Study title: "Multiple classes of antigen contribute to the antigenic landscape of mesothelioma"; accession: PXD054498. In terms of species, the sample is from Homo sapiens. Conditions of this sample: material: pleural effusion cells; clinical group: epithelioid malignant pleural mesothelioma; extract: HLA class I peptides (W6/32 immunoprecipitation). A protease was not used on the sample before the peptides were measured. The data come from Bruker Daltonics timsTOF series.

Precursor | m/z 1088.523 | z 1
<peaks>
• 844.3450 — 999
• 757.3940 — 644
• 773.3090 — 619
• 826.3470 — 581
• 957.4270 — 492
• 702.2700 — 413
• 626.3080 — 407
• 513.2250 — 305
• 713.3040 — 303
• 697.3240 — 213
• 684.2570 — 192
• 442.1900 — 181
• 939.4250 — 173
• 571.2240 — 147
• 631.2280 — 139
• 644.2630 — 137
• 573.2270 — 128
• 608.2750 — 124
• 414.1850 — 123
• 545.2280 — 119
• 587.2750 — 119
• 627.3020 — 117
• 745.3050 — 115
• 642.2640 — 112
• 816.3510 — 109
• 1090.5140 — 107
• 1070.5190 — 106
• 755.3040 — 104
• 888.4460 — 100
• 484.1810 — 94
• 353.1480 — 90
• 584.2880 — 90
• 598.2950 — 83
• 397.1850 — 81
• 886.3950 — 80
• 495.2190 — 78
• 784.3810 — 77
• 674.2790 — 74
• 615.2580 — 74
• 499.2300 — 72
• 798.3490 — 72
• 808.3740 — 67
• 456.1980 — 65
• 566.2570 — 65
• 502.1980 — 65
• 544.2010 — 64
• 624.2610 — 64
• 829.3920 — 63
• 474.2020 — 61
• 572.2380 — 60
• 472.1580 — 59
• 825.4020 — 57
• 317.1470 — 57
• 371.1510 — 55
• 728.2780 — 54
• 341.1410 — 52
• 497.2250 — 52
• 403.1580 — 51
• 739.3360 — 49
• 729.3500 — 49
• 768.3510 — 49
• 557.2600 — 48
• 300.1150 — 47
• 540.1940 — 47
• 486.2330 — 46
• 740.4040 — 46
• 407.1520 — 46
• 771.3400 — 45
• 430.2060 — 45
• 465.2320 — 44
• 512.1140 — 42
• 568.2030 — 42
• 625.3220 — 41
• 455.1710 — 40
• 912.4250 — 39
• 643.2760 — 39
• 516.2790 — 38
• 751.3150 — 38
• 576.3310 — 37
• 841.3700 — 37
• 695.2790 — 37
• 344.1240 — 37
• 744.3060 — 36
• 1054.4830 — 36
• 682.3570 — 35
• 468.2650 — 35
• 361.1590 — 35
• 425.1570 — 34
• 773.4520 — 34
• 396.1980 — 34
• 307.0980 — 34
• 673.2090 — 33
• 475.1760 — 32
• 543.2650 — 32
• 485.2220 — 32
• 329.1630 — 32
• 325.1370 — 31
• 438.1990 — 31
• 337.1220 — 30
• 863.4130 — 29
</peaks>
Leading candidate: AEMPDSAAALL (high, 99%)
Modified residues: none
Formula: C46H77N11O17S
Calculated mass: 1087.5220 Da
Bonds covered: 8 of 10
Taxon: Homo sapiens
Peak identities: 844.3450: b9, 757.3940: y8, 773.3090: b8, 826.3470: b9-H2O, 957.4270: b10, 702.2700: b7, 513.2250: int PDSAAA, 684.2570: b7-H2O, 442.1900: int PDSAA, 939.4250: b10-H2O, 631.2280: b6, 745.3050: a8, 816.3510: a9, 1070.5190: prec-H2O, 755.3040: b8-H2O, 888.4460: y9, 674.2790: a7, 544.2010: b5, 371.1510: int PDSA, 300.1150: int PDS, 344.1240: int MPD